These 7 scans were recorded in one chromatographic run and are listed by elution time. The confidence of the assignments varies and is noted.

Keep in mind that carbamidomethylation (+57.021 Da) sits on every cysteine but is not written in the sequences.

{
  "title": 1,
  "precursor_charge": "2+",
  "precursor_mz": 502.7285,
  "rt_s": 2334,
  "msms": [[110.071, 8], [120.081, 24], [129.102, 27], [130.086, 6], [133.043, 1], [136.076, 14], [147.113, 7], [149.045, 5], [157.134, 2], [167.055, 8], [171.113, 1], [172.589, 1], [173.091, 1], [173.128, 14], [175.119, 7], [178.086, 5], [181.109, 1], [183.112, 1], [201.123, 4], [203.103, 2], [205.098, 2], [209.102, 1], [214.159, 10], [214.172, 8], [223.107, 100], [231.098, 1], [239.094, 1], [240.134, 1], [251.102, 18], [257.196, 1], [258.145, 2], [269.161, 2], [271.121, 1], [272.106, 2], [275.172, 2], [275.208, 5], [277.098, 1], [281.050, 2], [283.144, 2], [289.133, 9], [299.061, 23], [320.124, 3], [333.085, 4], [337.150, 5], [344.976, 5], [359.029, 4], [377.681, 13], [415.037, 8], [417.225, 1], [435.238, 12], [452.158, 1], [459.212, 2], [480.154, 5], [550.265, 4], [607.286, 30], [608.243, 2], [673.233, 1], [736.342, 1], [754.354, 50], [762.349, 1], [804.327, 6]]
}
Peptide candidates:
#1 SYFGDCKK, 0.99
Mods: only the fixed ones
Assignments: 223.107 a2; 754.354 y6; 607.286 y5; 129.102 y1-H2O; 120.081 immonium F; 251.102 b2; 136.076 immonium Y; 377.681 y6++; 435.238 y3; 289.133 int CK; 147.113 y1; 130.086 y1-NH3; 480.154 int FGDC; 275.208 y2; 333.085 int GDC; 550.265 y4; 320.124 int FGD; 459.212 y7++; 205.098 int FG; 736.342 y6-H2O; 417.225 y3-H2O; 257.196 y2-H2O; 133.043 immonium C(cam)

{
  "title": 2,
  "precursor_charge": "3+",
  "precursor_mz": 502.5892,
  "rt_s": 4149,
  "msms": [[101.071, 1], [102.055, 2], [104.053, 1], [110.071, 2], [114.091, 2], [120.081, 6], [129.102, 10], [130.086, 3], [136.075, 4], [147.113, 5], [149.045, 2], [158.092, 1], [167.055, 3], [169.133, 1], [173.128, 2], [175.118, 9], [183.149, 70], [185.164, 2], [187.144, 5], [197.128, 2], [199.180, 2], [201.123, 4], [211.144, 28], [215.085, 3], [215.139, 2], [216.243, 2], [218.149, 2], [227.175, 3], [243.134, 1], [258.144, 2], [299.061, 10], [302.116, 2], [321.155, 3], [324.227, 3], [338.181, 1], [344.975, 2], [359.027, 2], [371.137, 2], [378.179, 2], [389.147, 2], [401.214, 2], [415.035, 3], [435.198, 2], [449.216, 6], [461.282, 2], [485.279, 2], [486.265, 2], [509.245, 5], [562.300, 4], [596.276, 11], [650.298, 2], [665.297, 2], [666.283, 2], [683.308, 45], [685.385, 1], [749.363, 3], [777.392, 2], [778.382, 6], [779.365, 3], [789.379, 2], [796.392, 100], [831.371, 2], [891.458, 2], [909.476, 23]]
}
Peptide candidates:
#1 ISKEDEELIACAK, 0.90
Mods: only the fixed ones
Assignments: 129.102 y1-H2O; 449.216 y4; 147.113 y1; 201.123 b2; 562.300 y5; 130.086 y1-NH3; 378.179 y3; 173.128 a2; 218.149 y2; 831.371 b7; 102.055 immonium E

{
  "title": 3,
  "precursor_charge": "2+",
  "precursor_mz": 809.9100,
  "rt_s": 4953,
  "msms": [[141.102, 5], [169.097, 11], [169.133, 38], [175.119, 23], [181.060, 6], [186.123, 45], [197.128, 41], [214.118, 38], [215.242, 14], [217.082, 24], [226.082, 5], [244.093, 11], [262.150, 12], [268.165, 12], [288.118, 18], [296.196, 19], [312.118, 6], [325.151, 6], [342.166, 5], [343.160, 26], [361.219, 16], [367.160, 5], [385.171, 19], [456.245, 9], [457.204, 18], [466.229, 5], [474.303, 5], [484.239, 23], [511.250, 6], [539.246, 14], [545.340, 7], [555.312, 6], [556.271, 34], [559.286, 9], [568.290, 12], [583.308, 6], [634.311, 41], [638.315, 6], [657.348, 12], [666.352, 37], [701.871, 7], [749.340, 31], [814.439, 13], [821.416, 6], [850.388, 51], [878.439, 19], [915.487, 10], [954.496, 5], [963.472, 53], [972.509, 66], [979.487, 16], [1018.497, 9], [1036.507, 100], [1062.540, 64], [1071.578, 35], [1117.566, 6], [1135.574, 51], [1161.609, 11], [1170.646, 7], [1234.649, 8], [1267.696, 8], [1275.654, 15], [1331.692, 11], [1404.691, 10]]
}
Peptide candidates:
#1 TDAPVVGTGM[Oxidation]EAIVSR, 0.99
Mods: oxidation on M10
Assignments: 1036.507 y10; 972.509 y10-CH4SO; 1135.574 y11; 666.352 y13++; 1071.578 y11-CH4SO; 217.082 b2; 484.239 b5; 175.119 y1; 878.439 y8; 296.196 int PVV; 385.171 b4; 288.118 b3; 361.219 y3; 979.487 y9; 814.439 y8-CH4SO; 268.165 int APV; 262.150 y2; 568.290 y11++; 657.348 y6-NH3; 1331.692 y13; 915.487 y9-CH4SO; 456.245 a5; 1018.497 y10-H2O; 559.286 y11-H2O++; 1267.696 y13-CH4SO; 1234.649 y12; 545.340 y5; 1170.646 y12-CH4SO; 701.871 y14++; 821.416 y7; 1117.566 y11-H2O; 555.312 a6; 583.308 b6; 466.229 b5-H2O; 474.303 y4; 367.160 b4-H2O

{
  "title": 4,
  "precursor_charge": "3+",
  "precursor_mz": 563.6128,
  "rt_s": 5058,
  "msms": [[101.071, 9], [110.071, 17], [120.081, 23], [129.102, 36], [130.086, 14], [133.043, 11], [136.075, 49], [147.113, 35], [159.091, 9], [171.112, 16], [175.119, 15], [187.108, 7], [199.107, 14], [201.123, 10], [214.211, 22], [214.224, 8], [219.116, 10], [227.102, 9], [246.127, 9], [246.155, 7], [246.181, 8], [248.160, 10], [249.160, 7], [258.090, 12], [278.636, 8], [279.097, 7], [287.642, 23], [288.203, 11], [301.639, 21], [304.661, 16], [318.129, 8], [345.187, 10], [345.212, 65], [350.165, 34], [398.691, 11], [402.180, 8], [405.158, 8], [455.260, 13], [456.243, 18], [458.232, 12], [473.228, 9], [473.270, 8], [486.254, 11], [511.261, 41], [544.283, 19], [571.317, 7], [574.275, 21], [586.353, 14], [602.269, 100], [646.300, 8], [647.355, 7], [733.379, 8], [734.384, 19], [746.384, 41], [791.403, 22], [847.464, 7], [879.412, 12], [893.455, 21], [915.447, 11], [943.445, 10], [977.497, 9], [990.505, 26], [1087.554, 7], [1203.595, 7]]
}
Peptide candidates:
#1 TSRPCPPFCIQPTK, 0.99
Mods: only the fixed ones
Assignments: 602.269 b5; 345.212 y3; 746.384 y6; 129.102 y1-H2O; 147.113 y1; 350.165 b6++; 990.505 y8; 120.081 immonium F; 574.275 a5; 893.455 y7; 301.639 b5++; 544.283 y9++; 456.243 y4-NH3; 171.112 int PT-CO; 130.086 y1-NH3; 586.353 y5; 199.107 int PT; 455.260 y4-H2O; 258.090 int PC; 915.447 a8; 133.043 immonium C(cam); 398.691 b7++; 248.160 y2; 943.445 b8; 345.187 b3; 101.071 immonium Q; 402.180 int CIQ; 405.158 int PFC; 646.300 int PFCIQ; 473.270 y4; 1087.554 y9

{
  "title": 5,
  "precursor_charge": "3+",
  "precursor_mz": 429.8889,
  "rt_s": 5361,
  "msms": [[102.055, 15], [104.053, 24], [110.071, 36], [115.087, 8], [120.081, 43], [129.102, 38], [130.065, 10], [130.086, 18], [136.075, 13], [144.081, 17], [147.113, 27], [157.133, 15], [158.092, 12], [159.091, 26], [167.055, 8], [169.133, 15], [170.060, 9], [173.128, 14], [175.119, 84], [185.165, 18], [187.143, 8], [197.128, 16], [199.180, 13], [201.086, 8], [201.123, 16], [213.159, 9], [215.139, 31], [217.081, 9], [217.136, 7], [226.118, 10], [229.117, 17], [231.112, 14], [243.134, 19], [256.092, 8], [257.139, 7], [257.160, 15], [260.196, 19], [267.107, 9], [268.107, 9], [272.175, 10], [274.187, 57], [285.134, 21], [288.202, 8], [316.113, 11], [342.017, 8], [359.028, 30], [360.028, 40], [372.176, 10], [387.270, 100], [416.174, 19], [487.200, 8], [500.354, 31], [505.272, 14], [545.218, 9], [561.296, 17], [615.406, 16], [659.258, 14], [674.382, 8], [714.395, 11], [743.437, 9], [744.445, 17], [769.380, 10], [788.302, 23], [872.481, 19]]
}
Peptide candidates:
#1 MFHENELLVR, 0.99
Mods: none
Assignments: 387.270 y3; 175.119 y1; 274.187 y2; 120.081 immonium F; 110.071 immonium H; 500.354 y4; 215.139 int EL-CO; 104.053 immonium M; 788.302 b6; 285.134 int FH; 872.481 y7; 243.134 int EL; 416.174 b3; 185.165 int LV-CO; 257.160 y2-NH3; 102.055 immonium E; 505.272 y8++; 659.258 b5; 158.092 y1-NH3; 743.437 y6; 267.107 int HE; 545.218 b4; 213.159 int LV; 257.139 int FH-CO

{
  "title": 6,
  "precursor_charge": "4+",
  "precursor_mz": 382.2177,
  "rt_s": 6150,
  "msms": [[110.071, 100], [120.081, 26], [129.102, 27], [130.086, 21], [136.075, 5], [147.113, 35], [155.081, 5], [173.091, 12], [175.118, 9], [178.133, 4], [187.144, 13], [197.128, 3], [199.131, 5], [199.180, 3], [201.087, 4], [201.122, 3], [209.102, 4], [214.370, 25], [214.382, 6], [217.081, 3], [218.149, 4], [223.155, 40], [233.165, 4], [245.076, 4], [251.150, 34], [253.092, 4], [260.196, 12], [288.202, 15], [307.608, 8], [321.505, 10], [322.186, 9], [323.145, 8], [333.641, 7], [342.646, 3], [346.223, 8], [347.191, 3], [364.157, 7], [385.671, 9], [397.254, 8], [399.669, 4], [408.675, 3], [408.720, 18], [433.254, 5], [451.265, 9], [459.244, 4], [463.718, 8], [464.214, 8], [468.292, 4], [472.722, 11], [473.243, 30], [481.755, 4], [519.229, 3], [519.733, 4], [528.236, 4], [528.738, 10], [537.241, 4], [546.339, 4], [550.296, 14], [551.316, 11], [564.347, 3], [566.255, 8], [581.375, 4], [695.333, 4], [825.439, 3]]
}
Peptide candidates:
#1 HILSLHDELAHLK, 0.50
#2 HILSLHDELAHIK, 0.50
The I/L forms fit the peaks equally well.
Assignments (top candidate): 110.071 immonium H; 223.155 a2; 147.113 y1; 251.150 b2; 473.243 b8++; 129.102 y1-H2O; 130.086 y1-NH3; 408.720 b7++; 260.196 y2; 321.505 y8+++; 322.186 int LAH; 451.265 b4; 346.223 b3-H2O; 397.254 y3; 433.254 b4-H2O; 199.131 y3++; 481.755 y8++; 468.292 y4; 245.076 int DE; 581.375 y5; 209.102 int AH; 546.339 b5-H2O; 253.092 int HD; 217.081 int DE-CO; 201.122 int LS; 825.439 y7; 564.347 b5

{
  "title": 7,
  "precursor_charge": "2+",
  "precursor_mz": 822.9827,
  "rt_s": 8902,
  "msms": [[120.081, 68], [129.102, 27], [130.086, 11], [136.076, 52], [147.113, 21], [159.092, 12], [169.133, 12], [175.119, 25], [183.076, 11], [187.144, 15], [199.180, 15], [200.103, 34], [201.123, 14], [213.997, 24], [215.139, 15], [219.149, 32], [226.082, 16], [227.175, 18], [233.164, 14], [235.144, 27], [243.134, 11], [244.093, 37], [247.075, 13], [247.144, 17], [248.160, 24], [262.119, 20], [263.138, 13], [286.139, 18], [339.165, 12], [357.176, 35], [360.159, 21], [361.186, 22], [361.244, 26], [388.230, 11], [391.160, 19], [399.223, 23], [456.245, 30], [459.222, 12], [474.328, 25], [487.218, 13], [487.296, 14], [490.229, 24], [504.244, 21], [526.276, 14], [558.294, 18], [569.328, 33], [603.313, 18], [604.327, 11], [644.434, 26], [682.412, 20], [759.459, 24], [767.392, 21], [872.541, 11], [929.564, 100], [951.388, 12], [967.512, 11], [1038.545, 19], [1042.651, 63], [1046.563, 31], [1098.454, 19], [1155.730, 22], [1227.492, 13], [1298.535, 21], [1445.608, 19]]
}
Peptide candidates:
#1 VFNELIGIDGIIITK, 0.99
Mods: none
Assignments: 929.564 y9; 120.081 immonium F; 1042.651 y10; 357.176 int NEL; 219.149 a2; 129.102 y1-H2O; 361.244 y3; 644.434 y6; 474.328 y4; 759.459 y7; 248.160 y2; 490.229 b4; 399.223 int IGID; 361.186 b3; 1155.730 y11; 504.244 int FNEL; 147.113 y1; 391.160 int FNE; 603.313 b5; 286.139 int GID; 247.144 b2; 339.165 int NEL-H2O; 130.086 y1-NH3; 872.541 y8

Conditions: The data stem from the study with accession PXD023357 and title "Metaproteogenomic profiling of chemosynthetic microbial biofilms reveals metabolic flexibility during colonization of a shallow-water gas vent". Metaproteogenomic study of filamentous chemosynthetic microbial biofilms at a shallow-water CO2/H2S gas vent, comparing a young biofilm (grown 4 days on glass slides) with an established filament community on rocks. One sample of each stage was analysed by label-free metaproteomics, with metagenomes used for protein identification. Proteins extracted in Laemmli buffer with DTT, sonication, 95 °C, then urea; SDS-PAGE in-gel tryptic digest; label-free nanoLC-MS/MS on C18 with Q Exactive HF, data-dependent top-20 HCD; X!Tandem search against metagenomes. Sample conditions: organism: microbial mat metagenome (Epsilon- and Gammaproteobacteria); material: filamentous microbial biofilm; setting: shallow-water marine gas vent, about 3 m depth; extract: total protein, Laemmli buffer and urea, in-gel trypsin digest; method: label-free nanoLC-MS/MS, C18, Q Exactive HF, data-dependent acquisition. The protein sample was treated with trypsin for digestion.